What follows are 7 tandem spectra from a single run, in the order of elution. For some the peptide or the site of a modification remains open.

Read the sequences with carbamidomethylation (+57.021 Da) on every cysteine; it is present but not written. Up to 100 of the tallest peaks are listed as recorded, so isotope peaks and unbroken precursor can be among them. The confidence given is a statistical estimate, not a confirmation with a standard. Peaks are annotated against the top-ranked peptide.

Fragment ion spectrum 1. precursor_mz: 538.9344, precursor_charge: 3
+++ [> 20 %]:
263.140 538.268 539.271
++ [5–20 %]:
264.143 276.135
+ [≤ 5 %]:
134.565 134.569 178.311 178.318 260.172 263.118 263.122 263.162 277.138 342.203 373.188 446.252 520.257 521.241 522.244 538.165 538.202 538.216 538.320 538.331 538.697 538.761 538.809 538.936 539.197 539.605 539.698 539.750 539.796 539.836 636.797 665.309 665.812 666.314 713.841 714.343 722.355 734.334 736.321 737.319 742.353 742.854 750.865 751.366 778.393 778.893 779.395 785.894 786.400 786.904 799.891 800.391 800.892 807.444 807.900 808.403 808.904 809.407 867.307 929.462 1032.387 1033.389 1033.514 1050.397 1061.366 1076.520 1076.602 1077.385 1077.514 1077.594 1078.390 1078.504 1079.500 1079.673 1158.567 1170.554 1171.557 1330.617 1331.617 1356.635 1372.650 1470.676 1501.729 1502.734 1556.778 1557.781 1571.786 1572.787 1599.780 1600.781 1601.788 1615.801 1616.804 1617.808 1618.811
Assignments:
- y12, 1372.65
- z11, 1170.55
- z12, 1356.64
- z13, 1470.68
- b12++, 713.84
- b13++, 742.35
- c2, 260.17
- c3, 446.25
- c7, 929.46
- c9, 1158.57
- c11, 1330.62
- c11++, 665.81
- c12++, 722.36
- c13++, 750.87
- z11+H, 1171.56
- prec+++, 538.94
- prec++, 807.90
- c11++ isotope, 666.31
- b12++ isotope, 714.34
- b13++ isotope, 742.85
- c13++ isotope, 751.37
- c11 isotope, 1331.62
Peptide candidates:
1. KNWRDPDQTDGLGL, probability 60%

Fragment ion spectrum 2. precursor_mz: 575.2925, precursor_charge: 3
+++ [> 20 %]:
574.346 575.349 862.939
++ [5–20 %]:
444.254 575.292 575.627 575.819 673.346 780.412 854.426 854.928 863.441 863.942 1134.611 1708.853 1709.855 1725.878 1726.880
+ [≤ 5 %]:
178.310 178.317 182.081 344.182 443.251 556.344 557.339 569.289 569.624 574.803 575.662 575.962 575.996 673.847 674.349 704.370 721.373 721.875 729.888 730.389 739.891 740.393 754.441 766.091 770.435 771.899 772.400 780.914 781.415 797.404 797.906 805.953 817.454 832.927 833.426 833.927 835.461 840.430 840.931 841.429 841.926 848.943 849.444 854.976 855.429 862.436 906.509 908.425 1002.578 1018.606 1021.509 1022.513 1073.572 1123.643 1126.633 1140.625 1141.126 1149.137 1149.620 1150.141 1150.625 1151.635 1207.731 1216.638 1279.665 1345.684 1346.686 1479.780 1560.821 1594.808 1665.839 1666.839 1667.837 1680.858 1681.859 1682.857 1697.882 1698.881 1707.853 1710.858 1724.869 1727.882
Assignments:
- y1, 182.08
- z7, 908.43
- z8, 1021.51
- z12++, 739.89
- z13++, 797.40
- b12++, 721.37
- b13++, 771.90
- c6, 704.37
- c7, 817.45
- c10, 1216.64
- c11, 1345.68
- c11++, 673.35
- c12++, 729.89
- c13++, 780.41
- z8+H, 1022.51
- z10+H, 1279.67
- z12+H, 1479.78
- z13+H, 1594.81
- prec-H2O+++, 569.29
- prec+++, 575.29
- prec++, 862.44
- internal ELT, 344.18
- prec-H2O+++ isotope, 569.62
- prec+++ isotope, 575.63
- prec+++ 2nd isotope, 575.96
- c11++ isotope, 673.85
- c11++ 2nd isotope, 674.35
- b12++ isotope, 721.88
- c12++ isotope, 730.39
- z12++ isotope, 740.39
- b13++ isotope, 772.40
- c13++ isotope, 780.91
- c13++ 2nd isotope, 781.42
- z13++ isotope, 797.91
- c11 isotope, 1346.69
Peptide candidates:
1. NDVTTRLRENELTY, probability 99%

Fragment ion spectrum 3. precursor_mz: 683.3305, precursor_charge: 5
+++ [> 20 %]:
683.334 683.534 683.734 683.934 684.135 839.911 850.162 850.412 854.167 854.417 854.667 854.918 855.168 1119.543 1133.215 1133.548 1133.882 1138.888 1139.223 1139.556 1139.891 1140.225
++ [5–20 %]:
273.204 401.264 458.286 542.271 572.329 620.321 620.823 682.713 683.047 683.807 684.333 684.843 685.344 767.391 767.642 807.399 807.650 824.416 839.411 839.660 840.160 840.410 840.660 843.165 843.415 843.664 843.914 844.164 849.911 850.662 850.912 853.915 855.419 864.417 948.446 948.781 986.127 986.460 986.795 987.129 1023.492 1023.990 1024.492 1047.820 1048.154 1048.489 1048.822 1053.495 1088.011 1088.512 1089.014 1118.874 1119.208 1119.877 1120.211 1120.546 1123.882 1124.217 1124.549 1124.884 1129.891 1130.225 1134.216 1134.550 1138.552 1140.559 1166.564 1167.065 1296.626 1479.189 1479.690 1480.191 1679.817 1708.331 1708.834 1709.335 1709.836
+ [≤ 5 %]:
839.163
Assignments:
- z17++, 1023.49
- z18++, 1088.01
- z25+++, 986.13
- z27+++, 1047.82
- c2, 273.20
- c3, 401.26
- c4, 458.29
- c5, 572.33
- c7, 824.42
- c10++, 542.27
- c11++, 620.32
- prec^5, 683.33
- prec++++, 853.92
- c11++ isotope, 620.82
- prec^5 isotope, 683.53
- prec^5 2nd isotope, 683.73
- prec^5 3rd isotope, 683.93
- z25+++ isotope, 986.46
- z25+++ 2nd isotope, 986.80
- z25+++ 3rd isotope, 987.13
- z17++ isotope, 1023.99
- z17++ 2nd isotope, 1024.49
- z27+++ isotope, 1048.15
- z27+++ 2nd isotope, 1048.49
- z27+++ 3rd isotope, 1048.82
- z18++ isotope, 1088.51
- z18++ 2nd isotope, 1089.01
Peptide candidates:
1. RVQGNDHSATRERRLDYQEGPPGVEISCW, probability 90%

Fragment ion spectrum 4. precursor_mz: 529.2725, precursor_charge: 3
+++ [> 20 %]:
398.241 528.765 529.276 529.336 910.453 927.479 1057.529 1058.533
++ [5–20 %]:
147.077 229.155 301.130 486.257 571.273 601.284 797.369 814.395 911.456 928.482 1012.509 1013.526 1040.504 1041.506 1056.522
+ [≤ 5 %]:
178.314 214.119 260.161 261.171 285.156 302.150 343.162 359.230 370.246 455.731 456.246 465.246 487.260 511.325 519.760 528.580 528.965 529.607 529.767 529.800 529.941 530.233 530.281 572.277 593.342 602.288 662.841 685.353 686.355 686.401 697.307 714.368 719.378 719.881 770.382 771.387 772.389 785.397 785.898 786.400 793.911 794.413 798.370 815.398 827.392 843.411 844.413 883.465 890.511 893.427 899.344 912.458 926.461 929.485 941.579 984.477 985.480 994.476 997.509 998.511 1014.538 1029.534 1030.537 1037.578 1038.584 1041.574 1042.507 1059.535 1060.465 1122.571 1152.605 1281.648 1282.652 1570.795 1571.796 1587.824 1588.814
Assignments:
- z5, 697.31
- z8, 994.48
- z9, 1122.57
- c5, 465.25
- c6, 593.34
- c9, 890.51
- c10, 1037.58
- c11, 1152.61
- c12, 1281.65
- c13++, 719.38
- prec+++, 529.28
- prec+++ isotope, 529.61
- prec+++ 2nd isotope, 529.94
- prec+++ 3rd isotope, 530.28
- c13++ isotope, 719.88
- c10 isotope, 1038.58
- c12 isotope, 1282.65
Peptide candidates:
1. YVAGGKVPTFDERF, probability 90%

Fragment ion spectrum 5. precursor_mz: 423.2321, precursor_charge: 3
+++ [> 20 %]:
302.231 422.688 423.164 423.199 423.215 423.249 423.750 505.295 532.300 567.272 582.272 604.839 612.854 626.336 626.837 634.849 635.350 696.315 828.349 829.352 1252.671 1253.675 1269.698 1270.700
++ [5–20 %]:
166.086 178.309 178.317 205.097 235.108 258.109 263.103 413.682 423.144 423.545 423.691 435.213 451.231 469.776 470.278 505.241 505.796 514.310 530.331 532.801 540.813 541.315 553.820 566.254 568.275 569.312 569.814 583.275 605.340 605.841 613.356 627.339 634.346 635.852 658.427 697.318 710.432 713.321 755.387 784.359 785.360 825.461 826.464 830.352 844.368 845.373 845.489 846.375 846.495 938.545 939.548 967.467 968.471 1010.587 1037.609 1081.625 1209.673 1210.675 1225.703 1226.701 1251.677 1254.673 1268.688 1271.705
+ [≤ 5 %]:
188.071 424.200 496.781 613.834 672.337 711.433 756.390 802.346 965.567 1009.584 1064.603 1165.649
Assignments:
- y1, 205.10
- y6, 672.34
- z7, 755.39
- z9, 967.47
- b9++, 496.78
- b10++, 532.30
- c2, 302.23
- c4, 514.31
- c6, 710.43
- c7, 825.46
- c8, 938.55
- c8++, 469.78
- c9, 1009.58
- c9++, 505.30
- c10++, 540.81
- z7+H, 756.39
- z9+H, 968.47
- prec++, 634.35
- c8++ isotope, 470.28
- c9++ isotope, 505.80
- b10++ isotope, 532.80
- c10++ isotope, 541.32
- c6 isotope, 711.43
- c7 isotope, 826.46
- c8 isotope, 939.55
Peptide candidates:
1. RKDPVPDLAAW, probability 99%

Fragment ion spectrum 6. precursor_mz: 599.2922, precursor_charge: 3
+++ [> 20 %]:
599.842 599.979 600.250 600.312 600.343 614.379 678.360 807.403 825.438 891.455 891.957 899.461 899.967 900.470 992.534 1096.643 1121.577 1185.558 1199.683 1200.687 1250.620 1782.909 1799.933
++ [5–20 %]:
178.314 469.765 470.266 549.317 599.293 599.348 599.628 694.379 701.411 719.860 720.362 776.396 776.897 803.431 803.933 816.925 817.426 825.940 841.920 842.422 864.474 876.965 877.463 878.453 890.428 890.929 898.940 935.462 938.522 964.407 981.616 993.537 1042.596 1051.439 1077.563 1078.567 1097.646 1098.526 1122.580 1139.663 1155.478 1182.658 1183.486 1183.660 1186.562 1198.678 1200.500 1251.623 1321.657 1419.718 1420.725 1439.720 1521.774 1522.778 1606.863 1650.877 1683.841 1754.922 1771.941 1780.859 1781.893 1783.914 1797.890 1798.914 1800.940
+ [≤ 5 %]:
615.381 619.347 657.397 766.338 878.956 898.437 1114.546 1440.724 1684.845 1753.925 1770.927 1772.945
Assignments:
- c7, 766.34
- prec+++, 599.29
- prec++, 898.44
- prec+++ isotope, 599.63
Peptide candidates:
1. FDTAGQEDYDRLRPL, probability 90%

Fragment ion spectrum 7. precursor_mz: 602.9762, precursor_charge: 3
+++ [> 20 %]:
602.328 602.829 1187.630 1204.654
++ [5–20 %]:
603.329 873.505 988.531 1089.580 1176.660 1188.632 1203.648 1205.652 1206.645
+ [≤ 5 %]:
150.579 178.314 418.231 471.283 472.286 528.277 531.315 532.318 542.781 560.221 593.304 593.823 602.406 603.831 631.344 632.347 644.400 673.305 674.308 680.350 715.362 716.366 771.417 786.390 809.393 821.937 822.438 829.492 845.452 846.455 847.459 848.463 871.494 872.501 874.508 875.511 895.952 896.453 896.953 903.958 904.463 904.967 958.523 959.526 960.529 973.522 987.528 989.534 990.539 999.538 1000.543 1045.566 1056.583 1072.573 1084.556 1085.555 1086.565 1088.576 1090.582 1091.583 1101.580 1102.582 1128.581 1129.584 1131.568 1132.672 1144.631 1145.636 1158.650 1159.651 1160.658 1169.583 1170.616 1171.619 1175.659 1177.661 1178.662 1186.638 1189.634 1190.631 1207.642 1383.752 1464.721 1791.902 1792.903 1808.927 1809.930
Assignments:
- z6, 680.35
- z7, 809.39
- c7, 771.42
- c9, 999.54
- c10, 1128.58
- c12, 1383.75
- c15++, 821.94
- z13+H, 1464.72
- prec++, 903.96
- c15++ isotope, 822.44
- c9 isotope, 1000.54
- c10 isotope, 1129.58
Peptide candidates:
1. VDLEPTVIDEVRTGTY, probability 60%

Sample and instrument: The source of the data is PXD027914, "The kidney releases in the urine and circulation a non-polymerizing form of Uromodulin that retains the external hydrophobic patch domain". Organism of origin: Homo sapiens. Protease: chymotrypsin. Ion dissociation was performed by EThcD.